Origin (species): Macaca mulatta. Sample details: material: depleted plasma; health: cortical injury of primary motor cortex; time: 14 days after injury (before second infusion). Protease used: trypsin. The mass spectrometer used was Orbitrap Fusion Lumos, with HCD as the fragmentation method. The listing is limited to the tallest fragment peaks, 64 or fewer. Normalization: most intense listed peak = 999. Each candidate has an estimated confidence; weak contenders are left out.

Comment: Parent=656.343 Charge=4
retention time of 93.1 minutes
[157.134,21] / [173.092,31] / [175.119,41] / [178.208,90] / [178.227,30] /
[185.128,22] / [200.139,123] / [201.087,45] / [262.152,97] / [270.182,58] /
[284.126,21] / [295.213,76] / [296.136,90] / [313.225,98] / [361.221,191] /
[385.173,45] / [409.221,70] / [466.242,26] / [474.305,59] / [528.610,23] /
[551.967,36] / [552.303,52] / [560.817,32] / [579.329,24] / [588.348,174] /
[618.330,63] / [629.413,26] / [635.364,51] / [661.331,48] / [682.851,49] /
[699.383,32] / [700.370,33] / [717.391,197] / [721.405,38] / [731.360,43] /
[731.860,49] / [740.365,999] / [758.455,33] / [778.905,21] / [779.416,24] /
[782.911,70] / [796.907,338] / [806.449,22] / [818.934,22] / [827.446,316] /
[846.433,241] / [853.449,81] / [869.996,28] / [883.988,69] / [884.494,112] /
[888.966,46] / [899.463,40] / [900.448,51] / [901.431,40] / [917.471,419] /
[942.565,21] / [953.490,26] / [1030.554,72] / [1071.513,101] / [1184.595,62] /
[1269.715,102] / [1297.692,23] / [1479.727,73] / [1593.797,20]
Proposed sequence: ASHLGLARSNLDEDIIAEENIVSR
Posterior probability: 99%
Could also be: -
Modifications: none
Elemental formula: C110H184N34O40
Monoisotopic mass: 2621.3409 Da
Matched intensity: 67%
Precursor neutral mass: 2621.343 Da
Fragment matches:
[157.134,21] [int(LA-CO)] / [173.092,31] [int(AE-CO)] / [175.119,41] [y_1] / [178.208,90] [?] / [178.227,30] [?] /
[185.128,22] [int(LA)] / [200.139,123] [?] / [201.087,45] [int(AE)] / [262.152,97] [y_2] / [270.182,58] [?] /
[284.126,21] [?] / [295.213,76] [?] / [296.136,90] [b_3] / [313.225,98] [?] / [361.221,191] [y_3] /
[385.173,45] [?] / [409.221,70] [b_4] / [466.242,26] [b_5] / [474.305,59] [y_4] / [528.610,23] [?] /
[551.967,36] [?] / [552.303,52] [b_11-NH3(2+)] / [560.817,32] [b_11(2+)] / [579.329,24] [b_6] / [588.348,174] [y_5] /
[618.330,63] [b_12(2+)] / [629.413,26] [?] / [635.364,51] [?] / [661.331,48] [?] / [682.851,49] [b_13(2+)] /
[699.383,32] [y_6-H2O] / [700.370,33] [y_6-NH3] / [717.391,197] [y_6] / [721.405,38] [?] / [731.360,43] [b_14-H2O(2+)] /
[731.860,49] [b_14-H2O(2+) M+1] / [740.365,999] [b_14(2+)] / [758.455,33] [?] / [778.905,21] [?] / [779.416,24] [?] /
[782.911,70] [?] / [796.907,338] [b_15(2+)] / [806.449,22] [?] / [818.934,22] [?] / [827.446,316] [?] /
[846.433,241] [y_7] / [853.449,81] [b_16(2+)] / [869.996,28] [?] / [883.988,69] [?] / [884.494,112] [?] /
[888.966,46] [b_17(2+)] / [899.463,40] [y_8-H2O] / [900.448,51] [y_8-NH3] / [901.431,40] [?] / [917.471,419] [y_8] /
[942.565,21] [?] / [953.490,26] [b_18(2+)] / [1030.554,72] [y_9] / [1071.513,101] [?] / [1184.595,62] [?] /
[1269.715,102] [?] / [1297.692,23] [?] / [1479.727,73] [b_14] / [1593.797,20] [?]
Further peaks fit a co-eluting peptide: AKLPDATPTELAELVNKR (3+, m/z 656.04): 200.14 b_2 | 313.23 b_3 | 629.41 y_5 | 758.46 y_6 | 1269.72 y_11